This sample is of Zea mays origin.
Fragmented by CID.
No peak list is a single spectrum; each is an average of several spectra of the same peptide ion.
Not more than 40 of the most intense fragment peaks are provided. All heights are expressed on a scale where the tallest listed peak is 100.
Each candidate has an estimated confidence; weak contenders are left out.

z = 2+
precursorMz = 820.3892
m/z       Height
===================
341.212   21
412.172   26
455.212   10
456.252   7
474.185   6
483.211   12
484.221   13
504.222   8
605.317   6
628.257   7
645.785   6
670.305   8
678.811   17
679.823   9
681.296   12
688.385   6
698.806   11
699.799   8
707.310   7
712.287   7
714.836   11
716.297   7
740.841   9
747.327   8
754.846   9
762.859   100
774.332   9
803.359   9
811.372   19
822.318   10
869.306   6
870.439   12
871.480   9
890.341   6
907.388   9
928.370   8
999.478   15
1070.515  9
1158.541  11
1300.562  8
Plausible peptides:
* DPAQASAEHQYTPPK, 0.99
Molecular formula: C71H106N20O25 | Theoretical neutral mass: 1638.7638 Da | Matched intensity: 59% | Cleavages seen: 12 of 14 | Residues whose order the peaks leave open: P2-A3, Y11-T12
Assignments: [(341.212, "y3"), (605.317, "y5"), (870.439, "y7"), (999.478, "y8"), (1070.515, "y9"), (678.811, "y12++"), (762.859, "y14++"), (412.172, "b4"), (483.211, "b5"), (907.388, "b9"), (698.806, "b13++"), (747.327, "b14++"), (670.305, "y12-NH3++"), (890.341, "b9-NH3"), (455.212, "a5"), (811.372, "prec-H2O++")]